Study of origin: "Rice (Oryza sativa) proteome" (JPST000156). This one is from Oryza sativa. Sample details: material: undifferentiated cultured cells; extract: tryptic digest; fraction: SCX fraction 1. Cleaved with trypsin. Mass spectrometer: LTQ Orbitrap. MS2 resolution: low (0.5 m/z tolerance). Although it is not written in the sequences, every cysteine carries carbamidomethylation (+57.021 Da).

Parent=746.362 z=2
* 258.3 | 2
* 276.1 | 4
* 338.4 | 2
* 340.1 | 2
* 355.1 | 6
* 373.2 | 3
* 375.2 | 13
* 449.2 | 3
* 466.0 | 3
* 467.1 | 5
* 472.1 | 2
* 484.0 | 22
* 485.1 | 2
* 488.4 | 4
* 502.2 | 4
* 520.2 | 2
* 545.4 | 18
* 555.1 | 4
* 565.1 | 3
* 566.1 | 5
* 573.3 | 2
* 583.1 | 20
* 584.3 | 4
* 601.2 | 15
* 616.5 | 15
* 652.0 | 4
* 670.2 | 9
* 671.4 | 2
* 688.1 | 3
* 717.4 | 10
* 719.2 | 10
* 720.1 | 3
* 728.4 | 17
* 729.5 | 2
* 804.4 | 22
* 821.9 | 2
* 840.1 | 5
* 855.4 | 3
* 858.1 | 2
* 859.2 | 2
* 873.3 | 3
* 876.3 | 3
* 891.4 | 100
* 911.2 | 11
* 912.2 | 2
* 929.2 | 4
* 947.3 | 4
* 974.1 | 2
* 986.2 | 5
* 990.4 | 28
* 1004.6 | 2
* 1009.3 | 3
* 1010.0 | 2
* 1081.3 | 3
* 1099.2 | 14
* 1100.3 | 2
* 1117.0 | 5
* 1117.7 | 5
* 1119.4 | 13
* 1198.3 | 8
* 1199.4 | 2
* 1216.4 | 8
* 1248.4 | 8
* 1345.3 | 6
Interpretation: ENEEVSSTAGLVEK
Match confidence: 0.99
Other candidates: nothing close
PTMs: none; Chemical formula: C61H102N16O27; Theoretical neutral mass: 1490.7100 Da; Observed mass: 1490.709 Da
Ion assignments: 276.1 = y2, 375.2 = y3, 488.4 = y4, 545.4 = y5, 616.5 = y6, 717.4 = y7, 804.4 = y8, 891.4 = y9, 990.4 = y10, 1119.4 = y11, 1248.4 = y12, 373.2 = b3, 502.2 = b4, 601.2 = b5, 688.1 = b6, 876.3 = b8, 947.3 = b9, 1216.4 = b12, 873.3 = y9-H2O, 355.1 = b3-H2O, 484.0 = b4-H2O, 583.1 = b5-H2O, 670.2 = b6-H2O, 929.2 = b9-H2O, 986.2 = b10-H2O, 671.4 = b6-H2O M+1